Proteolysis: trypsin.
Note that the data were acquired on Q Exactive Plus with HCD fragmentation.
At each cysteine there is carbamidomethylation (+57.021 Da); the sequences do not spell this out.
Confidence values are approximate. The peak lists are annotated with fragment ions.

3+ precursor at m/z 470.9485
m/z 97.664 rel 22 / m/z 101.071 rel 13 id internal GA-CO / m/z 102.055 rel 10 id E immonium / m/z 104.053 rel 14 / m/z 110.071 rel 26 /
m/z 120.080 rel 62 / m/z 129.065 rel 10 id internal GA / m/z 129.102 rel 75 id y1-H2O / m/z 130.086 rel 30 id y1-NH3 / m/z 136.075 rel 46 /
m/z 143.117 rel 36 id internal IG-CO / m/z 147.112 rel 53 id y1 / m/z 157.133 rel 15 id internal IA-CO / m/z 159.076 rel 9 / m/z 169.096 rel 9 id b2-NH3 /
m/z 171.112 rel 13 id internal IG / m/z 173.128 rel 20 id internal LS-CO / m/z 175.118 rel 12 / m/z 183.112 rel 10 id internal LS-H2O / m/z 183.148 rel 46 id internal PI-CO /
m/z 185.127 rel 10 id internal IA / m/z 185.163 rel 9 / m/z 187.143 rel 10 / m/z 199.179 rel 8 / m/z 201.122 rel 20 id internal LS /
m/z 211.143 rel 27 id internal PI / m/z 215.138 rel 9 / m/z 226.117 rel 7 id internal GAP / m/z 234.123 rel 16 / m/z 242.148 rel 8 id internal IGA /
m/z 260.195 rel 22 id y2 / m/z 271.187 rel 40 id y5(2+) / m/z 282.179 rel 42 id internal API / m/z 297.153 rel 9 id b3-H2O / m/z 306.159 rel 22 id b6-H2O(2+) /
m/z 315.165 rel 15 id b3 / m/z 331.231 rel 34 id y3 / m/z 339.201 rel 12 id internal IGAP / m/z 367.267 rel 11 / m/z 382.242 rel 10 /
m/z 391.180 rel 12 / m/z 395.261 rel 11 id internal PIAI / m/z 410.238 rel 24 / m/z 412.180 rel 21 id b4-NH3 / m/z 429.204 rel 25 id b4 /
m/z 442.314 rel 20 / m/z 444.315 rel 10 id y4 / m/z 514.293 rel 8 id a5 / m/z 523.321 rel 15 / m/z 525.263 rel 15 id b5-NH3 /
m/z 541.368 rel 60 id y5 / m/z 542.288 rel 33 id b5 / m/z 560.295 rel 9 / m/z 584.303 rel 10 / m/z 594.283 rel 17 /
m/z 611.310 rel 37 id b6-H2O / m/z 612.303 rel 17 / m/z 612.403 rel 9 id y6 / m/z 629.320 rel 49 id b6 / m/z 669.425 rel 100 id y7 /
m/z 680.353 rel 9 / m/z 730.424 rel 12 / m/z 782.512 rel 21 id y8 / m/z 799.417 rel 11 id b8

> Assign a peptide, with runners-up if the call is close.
{"KGENLSIGAPIAIK": "99%"}